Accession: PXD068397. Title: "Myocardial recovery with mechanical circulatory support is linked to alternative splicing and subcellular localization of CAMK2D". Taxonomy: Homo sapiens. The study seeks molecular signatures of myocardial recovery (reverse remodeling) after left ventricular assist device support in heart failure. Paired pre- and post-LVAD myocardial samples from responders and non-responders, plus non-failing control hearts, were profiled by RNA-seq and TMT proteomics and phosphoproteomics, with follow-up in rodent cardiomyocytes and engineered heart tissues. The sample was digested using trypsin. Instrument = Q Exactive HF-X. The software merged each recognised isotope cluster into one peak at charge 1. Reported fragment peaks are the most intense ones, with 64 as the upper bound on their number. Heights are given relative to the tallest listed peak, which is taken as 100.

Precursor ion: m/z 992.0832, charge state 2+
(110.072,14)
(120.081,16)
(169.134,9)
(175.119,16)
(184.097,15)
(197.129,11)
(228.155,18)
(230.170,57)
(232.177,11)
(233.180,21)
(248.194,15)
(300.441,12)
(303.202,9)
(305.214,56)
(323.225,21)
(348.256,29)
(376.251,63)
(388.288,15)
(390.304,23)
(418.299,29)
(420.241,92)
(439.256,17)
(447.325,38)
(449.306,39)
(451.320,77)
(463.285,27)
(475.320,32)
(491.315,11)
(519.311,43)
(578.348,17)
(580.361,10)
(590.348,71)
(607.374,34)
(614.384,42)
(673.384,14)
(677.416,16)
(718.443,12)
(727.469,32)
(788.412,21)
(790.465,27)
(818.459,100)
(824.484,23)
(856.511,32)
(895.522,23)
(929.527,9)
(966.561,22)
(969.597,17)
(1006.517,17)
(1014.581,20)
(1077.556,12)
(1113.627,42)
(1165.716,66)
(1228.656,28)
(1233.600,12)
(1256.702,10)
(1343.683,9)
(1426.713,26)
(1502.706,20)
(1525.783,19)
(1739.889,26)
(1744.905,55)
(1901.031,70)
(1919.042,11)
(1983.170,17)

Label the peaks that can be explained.
451.320 [y1] | 614.384 [y2] | 727.469 [y3] | 856.511 [y4] | 969.597 [y5] | 1165.716 [y7] | 420.241 [b1] | 519.311 [b2] | 590.348 [b3] | 818.459 [b4] | 1014.581 [b6] | 1256.702 [b8] | 491.315 [a2] | 790.465 [a4] | 1983.170 [parent] | 439.256 [internal PVIE] | 305.214 [whole tag]

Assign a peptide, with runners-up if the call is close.
1. (tmtpro)-DVAK(succ)PVIELYK(tmtpro) (90%)